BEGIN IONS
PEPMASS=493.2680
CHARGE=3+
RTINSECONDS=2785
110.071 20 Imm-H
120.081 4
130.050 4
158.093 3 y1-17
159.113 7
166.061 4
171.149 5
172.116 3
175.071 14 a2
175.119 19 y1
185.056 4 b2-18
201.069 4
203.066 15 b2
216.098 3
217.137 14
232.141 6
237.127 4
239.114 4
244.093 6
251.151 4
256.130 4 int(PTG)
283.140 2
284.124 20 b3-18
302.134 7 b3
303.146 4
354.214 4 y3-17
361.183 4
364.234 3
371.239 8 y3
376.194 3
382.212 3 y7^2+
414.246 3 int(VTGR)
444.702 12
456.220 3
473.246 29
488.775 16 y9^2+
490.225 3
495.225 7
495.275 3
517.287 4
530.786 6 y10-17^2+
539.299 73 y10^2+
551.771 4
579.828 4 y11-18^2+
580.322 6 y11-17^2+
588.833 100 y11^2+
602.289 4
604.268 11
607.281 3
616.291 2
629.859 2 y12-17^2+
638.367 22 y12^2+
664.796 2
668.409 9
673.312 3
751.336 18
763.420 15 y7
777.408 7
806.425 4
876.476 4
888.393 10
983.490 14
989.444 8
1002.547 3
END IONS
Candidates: {"DSVVTGRPTGHPVR": "99%"}
PTMs: none
Formula: C62H104N22O20
Theoretical neutral mass: 1476.7797 Da
Explained intensity: 59%
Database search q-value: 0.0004
Protein match: Probable nitronate monooxygenase (fabK, A0A857DJP4)
Protein positions: 218-231
Taxon: Dehalobacter restrictus
Residues whose order the peaks leave open: D1-S2, G6-R7, P8-H11, P12-V13

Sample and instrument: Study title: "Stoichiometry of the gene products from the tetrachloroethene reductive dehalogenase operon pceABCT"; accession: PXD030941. Source species: Dehalobacter restrictus. Protein digestion was performed with trypsin. MS2 spectra: HCD, acquired on Orbitrap Exploris 480.